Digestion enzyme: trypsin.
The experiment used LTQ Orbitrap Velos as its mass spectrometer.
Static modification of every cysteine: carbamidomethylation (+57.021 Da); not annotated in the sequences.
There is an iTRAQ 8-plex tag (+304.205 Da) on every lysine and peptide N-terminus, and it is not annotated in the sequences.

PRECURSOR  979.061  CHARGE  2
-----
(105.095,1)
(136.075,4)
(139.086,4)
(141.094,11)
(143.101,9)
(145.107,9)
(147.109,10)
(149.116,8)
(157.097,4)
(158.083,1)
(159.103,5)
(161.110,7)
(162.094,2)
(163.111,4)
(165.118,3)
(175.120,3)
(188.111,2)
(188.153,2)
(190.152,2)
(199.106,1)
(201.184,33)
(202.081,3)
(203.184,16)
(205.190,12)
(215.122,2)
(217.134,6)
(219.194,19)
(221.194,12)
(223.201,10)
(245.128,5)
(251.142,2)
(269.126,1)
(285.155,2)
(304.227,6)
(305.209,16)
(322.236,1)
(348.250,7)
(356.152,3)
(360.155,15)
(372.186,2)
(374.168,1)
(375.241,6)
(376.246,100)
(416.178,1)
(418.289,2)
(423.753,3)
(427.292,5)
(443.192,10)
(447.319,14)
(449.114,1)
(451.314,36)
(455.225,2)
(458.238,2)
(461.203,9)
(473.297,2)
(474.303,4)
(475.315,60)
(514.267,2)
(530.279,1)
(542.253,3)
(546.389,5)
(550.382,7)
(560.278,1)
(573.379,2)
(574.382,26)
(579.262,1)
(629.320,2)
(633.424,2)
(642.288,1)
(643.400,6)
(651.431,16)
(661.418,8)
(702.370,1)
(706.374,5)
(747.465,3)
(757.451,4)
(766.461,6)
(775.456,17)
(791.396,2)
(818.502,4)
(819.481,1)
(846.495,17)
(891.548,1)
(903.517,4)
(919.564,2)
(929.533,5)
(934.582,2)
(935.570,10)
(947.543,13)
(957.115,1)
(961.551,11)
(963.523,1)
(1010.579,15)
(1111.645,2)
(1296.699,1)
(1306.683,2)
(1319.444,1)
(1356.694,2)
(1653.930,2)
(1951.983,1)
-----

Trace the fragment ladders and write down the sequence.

The precursor ion at m/z 979.061 carries charge 2+, so its neutral mass is 1956.107 Da.

Reading the y ions from the C-terminus, with water plus a proton (19.018) as the start:
y1 451.314: +432.296 = K(+304.21)
y2 550.382: +99.068 = V
y3 651.431: +101.049 = T
y4 766.461: +115.030 = D
y6 1010.579: +244.118 = possibly F + P, or L/I + M
y ion 1296.699: +286.120 = residues not identified by this step
Intact peptide (MH+) less the final y ion: 660.42 = residues not identified by this step

b-ion ladder, read starting at the N-terminus, from a single proton (1.007):
b1 376.246: +375.239 = A with the terminal +304.21
b2 475.315: +99.069 = V
b3 574.382: +99.067 = V
b4 661.418: +87.036 = S
b5 775.456: +114.038 = N
b6 846.495: +71.039 = A
b7 947.543: +101.048 = T
b ion 1306.683: +359.140 = residues not identified by this step
Subtracting water and the last b ion from MH+: 632.42 = residues not identified by this step

Result: AVVSNAT[gap 244.118]DTVK, incomplete where a mass is shown.

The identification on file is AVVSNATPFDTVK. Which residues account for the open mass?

The gap of 244.118 is PF, calculated 244.121.
Peptide mass: 1956.114 Da (calculated).

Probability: 0.99
Peak labels: 376.246 b1 | 475.315 b2 | 451.314 y1 | 574.382 b3 | 775.456 b5 | 846.495 b6 | 305.209 cleaved tag | 651.431 y3 | 1010.579 y6 | 360.155 int. PFD | 447.319 a2 | 947.543 b7 | 461.203 int. TPFD | 661.418 b4 | 348.250 a1 | 550.382 y2 | 217.134 int. PF-CO | 643.400 b4-H2O | 766.461 y4 | 929.533 b7-H2O | 245.128 int. PF | 546.389 a3 | 757.451 b5-H2O | 818.502 a6 | 202.081 int. SN | 747.465 a5 | 1306.683 b10 | 633.424 y3-H2O | 372.186 int. VSNA | 1296.699 y9 | 199.106 int. TP